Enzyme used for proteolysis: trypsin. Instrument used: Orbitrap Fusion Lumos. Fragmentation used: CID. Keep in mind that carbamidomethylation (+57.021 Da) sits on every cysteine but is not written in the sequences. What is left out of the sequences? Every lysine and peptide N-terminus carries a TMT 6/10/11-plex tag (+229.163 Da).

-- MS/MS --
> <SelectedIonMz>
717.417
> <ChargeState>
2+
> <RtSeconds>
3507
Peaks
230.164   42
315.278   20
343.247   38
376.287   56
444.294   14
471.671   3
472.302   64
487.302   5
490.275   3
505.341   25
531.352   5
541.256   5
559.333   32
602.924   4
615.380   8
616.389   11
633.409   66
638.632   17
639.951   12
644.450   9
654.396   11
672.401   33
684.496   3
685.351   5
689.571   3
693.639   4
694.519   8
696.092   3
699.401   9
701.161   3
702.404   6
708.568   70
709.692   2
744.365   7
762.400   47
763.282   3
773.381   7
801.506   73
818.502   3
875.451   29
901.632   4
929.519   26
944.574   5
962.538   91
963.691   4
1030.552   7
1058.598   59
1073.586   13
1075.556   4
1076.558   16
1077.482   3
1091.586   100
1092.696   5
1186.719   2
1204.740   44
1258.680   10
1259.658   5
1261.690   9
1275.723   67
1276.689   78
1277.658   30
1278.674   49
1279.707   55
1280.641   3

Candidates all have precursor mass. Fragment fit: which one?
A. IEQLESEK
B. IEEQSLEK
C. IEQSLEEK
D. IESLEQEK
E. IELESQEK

IESLEQEK (D).

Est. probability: 0.99
Fragment ions: 343.25 (b1), 376.29 (y1), 444.29 (a2), 472.30 (b2), 487.30 (y2-H2O), 505.34 (y2), 531.35 (a3), 559.33 (b3), 615.38 (y3-H2O), 654.40 (b4-H2O), 672.40 (b4), 762.40 (y4), 929.52 (b6), 962.54 (y6), 1058.60 (b7), 1073.59 (y7-H2O), 1091.59 (y7)